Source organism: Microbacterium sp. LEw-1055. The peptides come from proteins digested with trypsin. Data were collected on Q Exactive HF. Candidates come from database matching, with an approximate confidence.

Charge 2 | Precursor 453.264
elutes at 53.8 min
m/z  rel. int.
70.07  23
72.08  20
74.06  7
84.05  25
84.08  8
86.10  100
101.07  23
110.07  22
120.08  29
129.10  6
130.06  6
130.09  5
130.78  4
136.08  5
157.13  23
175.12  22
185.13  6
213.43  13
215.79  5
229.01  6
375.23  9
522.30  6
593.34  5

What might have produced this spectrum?
#1 LAQAFSLR	secure, 99%

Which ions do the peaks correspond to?
  84.05 imm(Q-NH3)
  86.10 imm(L/I)
  101.07 imm(Q)
  120.08 imm(F)
  157.13 a2
  175.12 y1
  185.13 b2
  375.23 y3
  522.30 y4
  593.34 y5

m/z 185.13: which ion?
Peak at m/z 185.13, assigned b2: the first 2 residues (LA), charge 1+.

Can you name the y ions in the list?
y1, y3, y4 and y5.

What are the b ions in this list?
b2.